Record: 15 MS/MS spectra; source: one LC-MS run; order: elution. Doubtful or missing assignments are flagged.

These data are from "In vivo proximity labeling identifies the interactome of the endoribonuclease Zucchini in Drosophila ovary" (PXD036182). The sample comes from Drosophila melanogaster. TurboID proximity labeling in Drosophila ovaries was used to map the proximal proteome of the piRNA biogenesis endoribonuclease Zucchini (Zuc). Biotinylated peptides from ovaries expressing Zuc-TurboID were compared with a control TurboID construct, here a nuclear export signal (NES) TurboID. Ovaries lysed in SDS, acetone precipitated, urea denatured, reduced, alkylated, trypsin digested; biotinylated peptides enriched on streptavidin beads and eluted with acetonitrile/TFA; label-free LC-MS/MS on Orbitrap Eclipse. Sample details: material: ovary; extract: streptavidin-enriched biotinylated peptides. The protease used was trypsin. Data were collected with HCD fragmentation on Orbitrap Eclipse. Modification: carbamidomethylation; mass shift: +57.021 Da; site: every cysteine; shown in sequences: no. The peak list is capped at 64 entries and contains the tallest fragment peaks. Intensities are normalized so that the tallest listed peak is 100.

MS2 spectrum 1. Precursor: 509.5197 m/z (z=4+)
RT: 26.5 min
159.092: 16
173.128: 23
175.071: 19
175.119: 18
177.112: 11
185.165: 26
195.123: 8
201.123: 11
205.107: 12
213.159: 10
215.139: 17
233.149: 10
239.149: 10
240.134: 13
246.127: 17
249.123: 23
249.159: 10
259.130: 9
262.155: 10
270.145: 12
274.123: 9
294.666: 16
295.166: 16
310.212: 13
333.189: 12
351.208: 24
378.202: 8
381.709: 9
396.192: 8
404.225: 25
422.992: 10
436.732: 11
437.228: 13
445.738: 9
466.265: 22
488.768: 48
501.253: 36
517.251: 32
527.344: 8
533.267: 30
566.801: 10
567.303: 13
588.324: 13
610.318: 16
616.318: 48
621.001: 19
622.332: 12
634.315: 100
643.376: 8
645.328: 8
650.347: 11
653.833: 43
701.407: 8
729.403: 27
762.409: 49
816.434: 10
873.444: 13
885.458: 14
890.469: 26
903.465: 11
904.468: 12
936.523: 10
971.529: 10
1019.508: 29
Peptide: SSWRVISSIEQKTEASAR [0.99]
Chemical formula: C86H143N27O30
Monoisotopic mass: 2034.0494 Da
Matched intensity: 67%
Measured neutral mass: 2034.050 Da
Residues the ladder does not order: W3-R4, S16-A17
What each peak is:
m/z 175.119: y1
m/z 333.189: y3
m/z 404.225: y4
m/z 533.267: y5
m/z 634.315: y6
m/z 762.409: y7
m/z 381.709: y7^2
m/z 890.469: y8
m/z 445.738: y8^2
m/z 1019.508: y9
m/z 566.801: y10^2
m/z 378.202: y10^3
m/z 610.318: y11^2
m/z 653.833: y12^2
m/z 621.001: y16^3
m/z 175.071: b2
m/z 517.251: b4
m/z 259.130: b4^2
m/z 616.318: b5
m/z 729.403: b6
m/z 816.434: b7
m/z 903.465: b8
m/z 873.444: y8-NH3
m/z 436.732: y8-H2O^2
m/z 437.228: y8-NH3^2
m/z 501.253: y9-H2O^2
m/z 885.458: b8-H2O
m/z 588.324: a5
m/z 701.407: a6
m/z 173.128: int IS-CO
m/z 185.165: int VI-CO
m/z 201.123: int IS
m/z 213.159: int VI
m/z 159.092: imm W
m/z 567.303: y10^2 M+1
m/z 904.468: b8 M+1

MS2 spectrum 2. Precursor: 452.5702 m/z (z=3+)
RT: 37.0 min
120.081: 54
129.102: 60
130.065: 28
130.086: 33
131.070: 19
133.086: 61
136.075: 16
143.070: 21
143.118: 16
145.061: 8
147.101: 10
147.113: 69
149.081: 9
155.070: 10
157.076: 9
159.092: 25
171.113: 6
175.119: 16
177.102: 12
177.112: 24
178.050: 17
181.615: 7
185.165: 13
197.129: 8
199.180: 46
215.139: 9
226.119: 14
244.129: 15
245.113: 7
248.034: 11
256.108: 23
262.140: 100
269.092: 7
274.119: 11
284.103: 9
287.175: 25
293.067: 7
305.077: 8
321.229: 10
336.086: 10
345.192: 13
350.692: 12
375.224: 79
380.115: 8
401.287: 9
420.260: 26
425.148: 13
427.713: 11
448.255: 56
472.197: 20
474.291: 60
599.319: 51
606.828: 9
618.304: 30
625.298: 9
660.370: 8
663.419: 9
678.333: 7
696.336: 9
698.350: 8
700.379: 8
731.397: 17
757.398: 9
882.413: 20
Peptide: GSFK[Acetyl]YAWVLDK [0.80]; else [Acetyl]-GSFKYAWVLDK [0.15]
The doubt is over which residue is modified.
Measured neutral mass: 1354.689 Da
What each peak is (first sequence):
m/z 147.113: y1
m/z 262.140: y2
m/z 375.224: y3
m/z 474.291: y4
m/z 660.370: y5
m/z 145.061: b2
m/z 625.298: b5
m/z 696.336: b6
m/z 882.413: b7
m/z 129.102: y1-H2O
m/z 130.086: y1-NH3
m/z 244.129: y2-H2O
m/z 245.113: y2-NH3
m/z 274.119: b3-H2O
m/z 120.081: imm F
m/z 136.075: imm Y
m/z 143.118: imm K(ac)
m/z 159.092: imm W

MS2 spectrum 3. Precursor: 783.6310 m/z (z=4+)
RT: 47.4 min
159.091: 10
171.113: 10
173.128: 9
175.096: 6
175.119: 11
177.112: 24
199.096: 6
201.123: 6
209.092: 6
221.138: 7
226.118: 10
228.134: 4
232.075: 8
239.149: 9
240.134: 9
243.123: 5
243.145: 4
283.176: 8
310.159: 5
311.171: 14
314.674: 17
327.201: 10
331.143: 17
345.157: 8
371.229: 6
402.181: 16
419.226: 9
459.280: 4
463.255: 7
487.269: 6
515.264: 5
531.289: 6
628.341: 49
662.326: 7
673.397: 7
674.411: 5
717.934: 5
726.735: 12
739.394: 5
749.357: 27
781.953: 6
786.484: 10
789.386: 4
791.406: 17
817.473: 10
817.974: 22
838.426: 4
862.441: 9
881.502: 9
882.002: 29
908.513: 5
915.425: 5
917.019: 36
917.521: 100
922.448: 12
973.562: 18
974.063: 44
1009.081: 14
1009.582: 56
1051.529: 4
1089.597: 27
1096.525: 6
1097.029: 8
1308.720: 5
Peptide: CDVDIRKDLYANIVMSGGTTMYPGIADR [0.60]; else something unlisted [0.40]
Measured neutral mass: 3130.495 Da
What each peak is:
m/z 175.119: y1
m/z 531.289: y5
m/z 628.341: y6
m/z 314.674: y6^2
m/z 791.406: y7
m/z 922.448: y8
m/z 838.426: b14^2
m/z 1096.525: b20-H2O^2
m/z 1097.029: b20-NH3^2
Looks chimeric with: GLCAIAQAESLRYKLTGGLAVR (3+, m/z 783.10): b2 171.113, b3 331.143, b4 402.181, b5 515.264, y7 673.397, y8 786.484

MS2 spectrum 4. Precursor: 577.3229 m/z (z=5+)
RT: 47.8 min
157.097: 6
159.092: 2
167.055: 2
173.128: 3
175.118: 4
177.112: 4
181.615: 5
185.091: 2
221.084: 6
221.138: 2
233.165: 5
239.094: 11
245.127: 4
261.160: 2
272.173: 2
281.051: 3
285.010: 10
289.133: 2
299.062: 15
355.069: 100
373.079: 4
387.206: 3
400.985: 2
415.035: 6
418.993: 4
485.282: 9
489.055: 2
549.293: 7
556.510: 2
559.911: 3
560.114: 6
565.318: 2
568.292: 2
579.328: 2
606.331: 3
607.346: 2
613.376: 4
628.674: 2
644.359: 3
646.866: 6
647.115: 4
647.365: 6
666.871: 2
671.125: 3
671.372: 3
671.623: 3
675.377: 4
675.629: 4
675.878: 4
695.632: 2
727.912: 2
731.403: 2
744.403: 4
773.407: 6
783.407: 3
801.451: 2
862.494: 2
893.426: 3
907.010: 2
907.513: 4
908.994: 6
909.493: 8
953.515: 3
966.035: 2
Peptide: SPNGTIRNILGGTVFREAIICKNVPR [0.90]
Chemical formula: C125H212N40O36S
Monoisotopic mass: 2881.5709 Da
Matched intensity: 20%
Measured neutral mass: 2881.578 Da
Residues the ladder does not order: N3-I9, G11-T13, V14-A18, N23-V24
What each peak is:
m/z 175.118: y1
m/z 272.173: y2
m/z 485.282: y4
m/z 613.376: y5
m/z 773.407: y6
m/z 387.206: y6^2
m/z 801.451: y13^2
m/z 908.994: y16^2
m/z 606.331: y16^3
m/z 559.911: y25^5
m/z 185.091: b2
m/z 953.515: b9
m/z 628.674: b18^3
m/z 157.097: a2
m/z 560.114: y25^5 M+1
m/z 909.493: y16^2 M+1

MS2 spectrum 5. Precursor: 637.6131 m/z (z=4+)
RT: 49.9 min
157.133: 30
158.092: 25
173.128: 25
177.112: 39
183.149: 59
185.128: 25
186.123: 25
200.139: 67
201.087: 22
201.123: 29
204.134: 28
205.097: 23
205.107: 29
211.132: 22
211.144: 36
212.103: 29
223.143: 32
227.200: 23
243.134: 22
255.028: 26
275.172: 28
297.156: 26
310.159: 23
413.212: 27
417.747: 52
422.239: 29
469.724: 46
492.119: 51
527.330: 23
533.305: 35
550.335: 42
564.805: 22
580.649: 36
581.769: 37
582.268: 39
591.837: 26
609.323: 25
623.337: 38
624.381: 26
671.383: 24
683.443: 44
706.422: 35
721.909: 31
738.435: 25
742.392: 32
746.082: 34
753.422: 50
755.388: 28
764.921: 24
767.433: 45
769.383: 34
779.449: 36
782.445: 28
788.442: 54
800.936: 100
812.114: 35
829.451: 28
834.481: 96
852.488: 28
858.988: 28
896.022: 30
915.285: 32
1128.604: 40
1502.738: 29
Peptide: LAKYNQILRIEEEIGAGVKFAGK [0.90]
Chemical formula: C116H191N31O33
Monoisotopic mass: 2546.4221 Da
Matched intensity: 29%
Taxon: Drosophila melanogaster
Measured neutral mass: 2546.423 Da
Residues the ladder does not order: K3-I7, L8-E13, G15-A16, G17-V18, G22-K23
What each peak is:
m/z 204.134: y2
m/z 275.172: y3
m/z 422.239: y4
m/z 550.335: y5
m/z 706.422: y7
m/z 834.481: y9
m/z 417.747: y9^2
m/z 858.988: y16^2
m/z 788.442: y21^3
m/z 812.114: y22^3
m/z 185.128: b2
m/z 800.936: b13^2
m/z 186.123: y2-H2O
m/z 533.305: y5-NH3
m/z 157.133: a2

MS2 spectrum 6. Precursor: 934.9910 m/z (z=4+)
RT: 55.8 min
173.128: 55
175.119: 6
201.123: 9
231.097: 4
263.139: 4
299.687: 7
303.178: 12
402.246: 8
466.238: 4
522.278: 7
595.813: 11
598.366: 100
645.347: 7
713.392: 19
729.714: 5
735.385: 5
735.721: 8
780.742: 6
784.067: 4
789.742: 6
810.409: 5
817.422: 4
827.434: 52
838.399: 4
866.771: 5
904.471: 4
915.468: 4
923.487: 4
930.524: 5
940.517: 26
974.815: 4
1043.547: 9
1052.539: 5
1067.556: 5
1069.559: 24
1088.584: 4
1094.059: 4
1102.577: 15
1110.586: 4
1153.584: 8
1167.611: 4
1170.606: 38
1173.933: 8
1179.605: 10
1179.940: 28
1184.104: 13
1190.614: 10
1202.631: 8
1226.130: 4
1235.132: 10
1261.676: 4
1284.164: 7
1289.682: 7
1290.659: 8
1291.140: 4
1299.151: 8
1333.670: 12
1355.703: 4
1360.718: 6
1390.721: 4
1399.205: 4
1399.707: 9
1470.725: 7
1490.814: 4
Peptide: SIPGLTERFELFVAKKEICNAYTELNDPVVQR [0.90]
Chemical formula: C167H266N44O51S
Monoisotopic mass: 3735.9294 Da
Matched intensity: 66%
Measured neutral mass: 3735.935 Da
Residues the ladder does not order: S1-I2, P3-F12, V13-A21, P28-V29
What each peak is:
m/z 175.119: y1
m/z 303.178: y2
m/z 402.246: y3
m/z 598.366: y5
m/z 299.687: y5^2
m/z 713.392: y6
m/z 827.434: y7
m/z 940.517: y8
m/z 1069.559: y9
m/z 1170.606: y10
m/z 1333.670: y11
m/z 1179.605: y30^3
m/z 201.123: b2
m/z 1390.721: b12
m/z 1202.631: b21^2
m/z 1284.164: b22^2
m/z 1399.205: b24^2
m/z 810.409: y7-NH3
m/z 923.487: y8-NH3
m/z 1052.539: y9-NH3
m/z 1153.584: y10-NH3
m/z 173.128: a2
m/z 231.097: int TE
m/z 1179.940: y30^3 M+1
m/z 1399.707: b24^2 M+1

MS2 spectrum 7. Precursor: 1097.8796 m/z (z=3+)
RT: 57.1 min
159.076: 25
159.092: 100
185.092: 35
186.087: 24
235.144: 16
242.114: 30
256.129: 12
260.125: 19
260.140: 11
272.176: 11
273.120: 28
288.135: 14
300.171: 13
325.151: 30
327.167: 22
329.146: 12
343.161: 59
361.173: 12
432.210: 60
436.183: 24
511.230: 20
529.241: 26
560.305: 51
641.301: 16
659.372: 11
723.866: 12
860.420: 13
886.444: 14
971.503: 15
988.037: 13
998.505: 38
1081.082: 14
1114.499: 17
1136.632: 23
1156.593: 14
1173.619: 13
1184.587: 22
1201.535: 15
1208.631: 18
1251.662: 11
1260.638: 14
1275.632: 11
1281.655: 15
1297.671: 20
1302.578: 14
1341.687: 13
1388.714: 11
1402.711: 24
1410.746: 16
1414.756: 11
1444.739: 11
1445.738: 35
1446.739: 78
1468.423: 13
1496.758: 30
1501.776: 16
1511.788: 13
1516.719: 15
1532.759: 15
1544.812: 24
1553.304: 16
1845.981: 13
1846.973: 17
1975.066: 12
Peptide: WTNNLLPSRQFGYVVLTTSGGIMDHEEAR [0.90]
Chemical formula: C145H223N41O45S
Monoisotopic mass: 3290.6142 Da
Matched intensity: 21%
Measured neutral mass: 3290.617 Da
Residues the ladder does not order: W1-T2, P7-V15, L16-T17, G21-D24, H25-R29
What each peak is:
m/z 641.301: y5
m/z 529.241: y9^2
m/z 1114.499: y10
m/z 1201.535: y11
m/z 1302.578: y12
m/z 1516.719: y14
m/z 1275.632: y23^2
m/z 1388.714: y25^2
m/z 1445.738: y26^2
m/z 288.135: b2
m/z 260.140: a2
m/z 159.092: imm W

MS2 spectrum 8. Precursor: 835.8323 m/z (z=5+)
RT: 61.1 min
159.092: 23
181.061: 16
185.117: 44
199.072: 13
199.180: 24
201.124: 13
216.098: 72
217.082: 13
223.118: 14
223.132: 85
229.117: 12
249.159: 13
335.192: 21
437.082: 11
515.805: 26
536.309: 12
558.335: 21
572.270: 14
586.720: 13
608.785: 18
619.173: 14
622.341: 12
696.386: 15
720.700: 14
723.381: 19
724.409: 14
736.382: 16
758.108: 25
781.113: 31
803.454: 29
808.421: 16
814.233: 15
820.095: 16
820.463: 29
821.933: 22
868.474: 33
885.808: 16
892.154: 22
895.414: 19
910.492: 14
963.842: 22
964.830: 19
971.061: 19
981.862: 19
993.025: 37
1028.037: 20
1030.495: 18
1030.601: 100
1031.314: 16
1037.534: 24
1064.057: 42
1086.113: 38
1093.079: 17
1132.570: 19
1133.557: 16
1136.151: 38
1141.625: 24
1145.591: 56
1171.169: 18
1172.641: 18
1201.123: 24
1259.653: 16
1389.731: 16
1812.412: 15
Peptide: SKGFGFVCFNAASEATCAVTELNGRVVGSKPLYVALAQR [0.60]; else something unlisted [0.40]
Measured neutral mass: 4174.125 Da
What each peak is:
m/z 558.335: y5
m/z 820.463: y7
m/z 1030.601: y9
m/z 515.805: y9^2
m/z 971.061: y18^2
m/z 1086.113: y20^2
m/z 724.409: y20^3
m/z 1171.169: y22^2
m/z 781.113: y22^3
m/z 963.842: y27^3
m/z 723.381: b7

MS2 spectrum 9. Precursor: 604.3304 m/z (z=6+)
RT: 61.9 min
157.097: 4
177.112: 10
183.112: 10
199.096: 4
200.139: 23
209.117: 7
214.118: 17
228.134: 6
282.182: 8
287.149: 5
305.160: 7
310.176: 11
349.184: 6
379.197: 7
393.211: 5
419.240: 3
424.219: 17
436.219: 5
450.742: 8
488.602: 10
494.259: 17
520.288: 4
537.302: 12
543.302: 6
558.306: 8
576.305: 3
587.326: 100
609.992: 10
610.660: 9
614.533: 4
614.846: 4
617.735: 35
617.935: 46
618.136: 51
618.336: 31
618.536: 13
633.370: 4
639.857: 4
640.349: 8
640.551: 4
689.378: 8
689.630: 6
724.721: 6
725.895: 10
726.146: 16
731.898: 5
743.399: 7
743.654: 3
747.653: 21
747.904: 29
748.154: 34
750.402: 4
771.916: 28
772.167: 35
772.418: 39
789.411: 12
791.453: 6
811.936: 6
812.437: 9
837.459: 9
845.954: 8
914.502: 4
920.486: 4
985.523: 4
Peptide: [Gln->pyro-Glu]-QVVNIPSFVVRLDSQKHIDFSLKSPFGGGRPGR [0.90]
Chemical formula: C164H258N48O45
Monoisotopic mass: 3619.9376 Da
Matched intensity: 15%
Taxon: Drosophila melanogaster
Measured neutral mass: 3619.939 Da
Residues the ladder does not order: Q1-V3, P6-K16, F20-S21, P25-R33
What each peak is:
m/z 450.742: y9^2
m/z 494.259: y10^2
m/z 558.306: y11^2
m/z 614.846: y12^2
m/z 731.898: y14^2
m/z 789.411: y15^2
m/z 845.954: y16^2
m/z 609.992: y17^3
m/z 310.176: b3
m/z 424.219: b4
m/z 537.302: b5
m/z 183.112: a2
m/z 282.182: a3

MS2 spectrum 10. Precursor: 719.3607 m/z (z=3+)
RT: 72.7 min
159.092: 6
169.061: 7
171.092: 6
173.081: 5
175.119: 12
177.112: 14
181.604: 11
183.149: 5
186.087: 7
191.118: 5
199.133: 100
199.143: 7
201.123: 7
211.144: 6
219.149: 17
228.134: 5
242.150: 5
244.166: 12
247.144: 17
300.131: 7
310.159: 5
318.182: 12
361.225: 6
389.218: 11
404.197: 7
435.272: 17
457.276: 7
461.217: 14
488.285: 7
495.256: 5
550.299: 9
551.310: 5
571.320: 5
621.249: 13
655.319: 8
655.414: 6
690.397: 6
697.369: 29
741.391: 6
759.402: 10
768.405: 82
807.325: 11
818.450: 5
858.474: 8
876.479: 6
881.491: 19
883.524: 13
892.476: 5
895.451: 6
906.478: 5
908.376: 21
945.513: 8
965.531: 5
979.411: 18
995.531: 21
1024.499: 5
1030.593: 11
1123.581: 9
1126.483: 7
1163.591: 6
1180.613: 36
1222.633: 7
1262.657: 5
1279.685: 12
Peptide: ASGKLVVLDFFATWCGPCK [0.99]
Chemical formula: C99H150N24O26S2
Monoisotopic mass: 2155.0595 Da
Matched intensity: 17%
Taxon: Drosophila melanogaster
Measured neutral mass: 2155.060 Da
Residues the ladder does not order: A1-L5, L8-D9, P17-K19
What each peak is:
m/z 404.197: y3
m/z 461.217: y4
m/z 621.249: y5
m/z 807.325: y6
m/z 908.376: y7
m/z 979.411: y8
m/z 1126.483: y9
m/z 457.276: b5
m/z 655.414: b7
m/z 883.524: b9
m/z 1030.593: b10
m/z 159.092: imm W

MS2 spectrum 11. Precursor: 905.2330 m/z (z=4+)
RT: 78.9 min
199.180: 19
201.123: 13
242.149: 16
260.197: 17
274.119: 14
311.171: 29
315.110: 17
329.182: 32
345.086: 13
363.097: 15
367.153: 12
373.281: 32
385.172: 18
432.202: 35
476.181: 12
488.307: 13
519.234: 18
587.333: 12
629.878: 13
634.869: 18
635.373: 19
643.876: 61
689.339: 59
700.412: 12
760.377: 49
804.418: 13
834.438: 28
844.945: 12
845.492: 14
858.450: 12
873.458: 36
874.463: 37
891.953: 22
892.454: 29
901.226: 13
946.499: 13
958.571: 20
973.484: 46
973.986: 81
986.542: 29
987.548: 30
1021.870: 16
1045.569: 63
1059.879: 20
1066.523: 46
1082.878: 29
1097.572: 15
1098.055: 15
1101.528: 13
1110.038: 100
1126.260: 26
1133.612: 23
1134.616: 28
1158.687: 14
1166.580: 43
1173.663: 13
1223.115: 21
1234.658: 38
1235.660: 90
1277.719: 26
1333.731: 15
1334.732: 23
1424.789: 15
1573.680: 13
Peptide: AGISLNDKFVKLISWYDNEFGYSNRVIDLIK [0.99]
Chemical formula: C168H257N41O48
Monoisotopic mass: 3616.8930 Da
Matched intensity: 53%
Measured neutral mass: 3616.903 Da
Residues the ladder does not order: A1-I3, L5-F9, N18-E19, G21-I27, I30-K31
What each peak is:
m/z 260.197: y2
m/z 373.281: y3
m/z 488.307: y4
m/z 1277.719: y11
m/z 1424.789: y12
m/z 834.438: y14^2
m/z 891.953: y15^2
m/z 973.484: y16^2
m/z 1066.523: y17^2
m/z 1110.038: y18^2
m/z 1166.580: y19^2
m/z 1223.115: y20^2
m/z 858.450: y21^3
m/z 1126.260: y28^3
m/z 844.945: y28^4
m/z 242.149: b3
m/z 329.182: b4
m/z 946.499: b9
m/z 1045.569: b10
m/z 1173.663: b11
m/z 587.333: b11^2
m/z 643.876: b12^2
m/z 700.412: b13^2
m/z 1097.572: b19^2
m/z 1101.528: y18-NH3^2
m/z 311.171: b4-H2O
m/z 634.869: b12-H2O^2
m/z 201.123: int IS
m/z 274.119: int SW
m/z 635.373: b12-H2O^2 M+1
m/z 892.454: y15^2 M+1
m/z 973.986: y16^2 M+1

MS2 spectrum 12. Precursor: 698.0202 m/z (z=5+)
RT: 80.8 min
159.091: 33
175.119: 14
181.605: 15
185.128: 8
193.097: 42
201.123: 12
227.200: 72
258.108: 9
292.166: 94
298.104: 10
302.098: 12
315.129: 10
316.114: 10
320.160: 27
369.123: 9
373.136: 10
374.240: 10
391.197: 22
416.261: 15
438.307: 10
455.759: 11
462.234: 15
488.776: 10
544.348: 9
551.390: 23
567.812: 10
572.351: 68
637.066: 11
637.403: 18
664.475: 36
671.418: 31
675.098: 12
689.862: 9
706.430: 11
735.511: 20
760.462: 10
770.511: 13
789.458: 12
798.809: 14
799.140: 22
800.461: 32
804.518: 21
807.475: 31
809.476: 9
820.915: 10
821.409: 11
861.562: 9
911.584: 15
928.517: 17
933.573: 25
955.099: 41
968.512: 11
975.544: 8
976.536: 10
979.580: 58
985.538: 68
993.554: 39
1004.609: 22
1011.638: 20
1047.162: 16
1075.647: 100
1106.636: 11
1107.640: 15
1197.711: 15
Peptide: KPLVIIAEDIDGEALSTLVVNRLKIGLQVAAVK [0.90]
Chemical formula: C158H277N41O46
Monoisotopic mass: 3485.0596 Da
Matched intensity: 35%
Taxon: Drosophila melanogaster
Measured neutral mass: 3485.065 Da
Residues the ladder does not order: K1-V4, E8-D9, G12-E13, T17-L18, V19-K33
What each peak is:
m/z 804.518: y15^2
m/z 911.584: y17^2
m/z 955.099: y18^2
m/z 637.066: y18^3
m/z 1011.638: y19^2
m/z 1047.162: y20^2
m/z 760.462: y22^3
m/z 1197.711: y23^2
m/z 798.809: y23^3
m/z 438.307: b4
m/z 551.390: b5
m/z 664.475: b6
m/z 735.511: b7
m/z 979.580: b9
m/z 1075.647: b10-NH3
m/z 258.108: int GEA
m/z 298.104: int AED-H2O
m/z 302.098: int DGE
m/z 316.114: int AED
m/z 373.136: int DGEA
m/z 637.403: y18^3 M+1
m/z 799.140: y23^3 M+1

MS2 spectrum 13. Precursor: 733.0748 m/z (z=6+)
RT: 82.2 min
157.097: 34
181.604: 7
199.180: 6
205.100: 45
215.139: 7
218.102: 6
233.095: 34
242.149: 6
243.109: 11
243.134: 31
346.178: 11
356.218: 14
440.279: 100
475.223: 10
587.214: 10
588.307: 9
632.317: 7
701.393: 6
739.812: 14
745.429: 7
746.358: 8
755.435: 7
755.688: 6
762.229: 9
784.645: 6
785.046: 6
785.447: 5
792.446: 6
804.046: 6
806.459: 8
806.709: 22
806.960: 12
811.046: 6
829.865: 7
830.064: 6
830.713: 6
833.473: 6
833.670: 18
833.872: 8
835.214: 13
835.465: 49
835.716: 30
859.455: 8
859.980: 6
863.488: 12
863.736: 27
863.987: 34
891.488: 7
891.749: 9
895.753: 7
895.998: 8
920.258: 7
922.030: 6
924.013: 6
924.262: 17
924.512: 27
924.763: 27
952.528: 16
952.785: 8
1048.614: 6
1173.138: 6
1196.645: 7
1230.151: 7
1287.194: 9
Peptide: TMLELLNQLDGFEATKNIKVIMATNRIDILDPALLRPGR [0.60]; else something unlisted [0.40]
Measured neutral mass: 4392.405 Da
What each peak is:
m/z 440.279: y8^2
m/z 745.429: y20^3
m/z 233.095: b2
m/z 346.178: b3
m/z 475.223: b4
m/z 588.307: b5
m/z 701.393: b6
m/z 205.100: a2
m/z 356.218: int LEL

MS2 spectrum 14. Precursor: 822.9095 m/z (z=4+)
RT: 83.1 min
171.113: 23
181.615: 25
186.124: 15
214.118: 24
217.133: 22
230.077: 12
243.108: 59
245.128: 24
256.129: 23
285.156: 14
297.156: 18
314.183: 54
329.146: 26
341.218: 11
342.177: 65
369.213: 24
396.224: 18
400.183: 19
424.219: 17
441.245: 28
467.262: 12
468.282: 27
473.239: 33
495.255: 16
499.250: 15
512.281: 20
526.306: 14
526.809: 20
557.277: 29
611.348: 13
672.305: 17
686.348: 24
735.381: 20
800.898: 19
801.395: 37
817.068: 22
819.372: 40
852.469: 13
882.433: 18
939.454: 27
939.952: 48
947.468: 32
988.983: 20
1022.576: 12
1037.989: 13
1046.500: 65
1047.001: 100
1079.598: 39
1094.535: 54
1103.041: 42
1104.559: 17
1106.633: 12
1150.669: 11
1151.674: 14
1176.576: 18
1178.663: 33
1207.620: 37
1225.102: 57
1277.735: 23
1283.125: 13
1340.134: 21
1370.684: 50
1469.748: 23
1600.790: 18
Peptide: GANVVAVNDPFIDVNYMVYLFKFDSTHGR [0.99]
Chemical formula: C151H222N38O43S
Monoisotopic mass: 3287.6074 Da
Matched intensity: 76%
Taxon: Drosophila melanogaster
Measured neutral mass: 3287.609 Da
Residues the ladder does not order: G1-N3, N8-D9, S25-R29
What each peak is:
m/z 557.277: y5
m/z 672.305: y6
m/z 819.372: y7
m/z 947.468: y8
m/z 1094.535: y9
m/z 1207.620: y10
m/z 1370.684: y11
m/z 1469.748: y12
m/z 735.381: y12^2
m/z 1600.790: y13
m/z 800.898: y13^2
m/z 882.433: y14^2
m/z 939.454: y15^2
m/z 988.983: y16^2
m/z 1046.500: y17^2
m/z 1103.041: y18^2
m/z 1176.576: y19^2
m/z 1225.102: y20^2
m/z 817.068: y20^3
m/z 243.108: b3
m/z 342.177: b4
m/z 441.245: b5
m/z 512.281: b6
m/z 611.348: b7
m/z 1037.989: y17-NH3^2
m/z 424.219: b5-NH3
m/z 495.255: b6-NH3
m/z 314.183: a4
m/z 171.113: int VA
m/z 186.124: int NV-CO
m/z 214.118: int NV
m/z 217.133: int PF-CO
m/z 230.077: int ND
m/z 245.128: int PF
m/z 285.156: int ANV
m/z 329.146: int VND
m/z 400.183: int AVND
m/z 473.239: int DPFI
m/z 686.348: int PFIDVN
m/z 801.395: y13^2 M+1
m/z 939.952: y15^2 M+1
m/z 1047.001: y17^2 M+1

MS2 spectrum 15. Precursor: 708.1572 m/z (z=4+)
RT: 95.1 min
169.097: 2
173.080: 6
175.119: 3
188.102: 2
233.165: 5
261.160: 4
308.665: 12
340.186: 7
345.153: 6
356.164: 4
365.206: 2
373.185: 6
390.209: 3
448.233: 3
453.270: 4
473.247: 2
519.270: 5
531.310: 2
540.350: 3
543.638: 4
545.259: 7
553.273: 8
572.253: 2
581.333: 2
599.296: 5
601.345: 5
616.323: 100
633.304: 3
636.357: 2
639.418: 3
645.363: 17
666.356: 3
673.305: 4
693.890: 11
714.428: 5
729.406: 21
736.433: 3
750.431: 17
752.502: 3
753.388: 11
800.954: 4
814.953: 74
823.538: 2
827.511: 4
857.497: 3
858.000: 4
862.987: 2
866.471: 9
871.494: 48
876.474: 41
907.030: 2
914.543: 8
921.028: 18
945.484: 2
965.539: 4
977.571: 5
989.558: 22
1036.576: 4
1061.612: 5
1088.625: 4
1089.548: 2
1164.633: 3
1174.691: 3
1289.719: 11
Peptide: KAQLVVIAHDVDPLELVLFLPALCR [0.99]
Chemical formula: C131H217N33O34S
Monoisotopic mass: 2828.5986 Da
Matched intensity: 77%
Taxon: Drosophila melanogaster
Measured neutral mass: 2828.600 Da
Residues the ladder does not order: K1-V5, H9-V11, L23-C24
What each peak is:
m/z 175.119: y1
m/z 448.233: y3
m/z 519.270: y4
m/z 616.323: y5
m/z 308.665: y5^2
m/z 729.406: y6
m/z 365.206: y6^2
m/z 876.474: y7
m/z 989.558: y8
m/z 1088.625: y9
m/z 540.350: b5
m/z 639.418: b6
m/z 752.502: b7
m/z 823.538: b8
m/z 1174.691: b11
m/z 1289.719: b12
m/z 645.363: b12^2
m/z 693.890: b13^2
m/z 750.431: b14^2
m/z 814.953: b15^2
m/z 543.638: b15^3
m/z 871.494: b16^2
m/z 581.333: b16^3
m/z 921.028: b17^2
m/z 977.571: b18^2
m/z 599.296: y5-NH3
m/z 636.357: b12-H2O^2
m/z 862.987: b16-NH3^2
m/z 169.097: int PA
m/z 233.165: int LF-CO
m/z 261.160: int LF
m/z 340.186: int PLE
m/z 453.270: int PLEL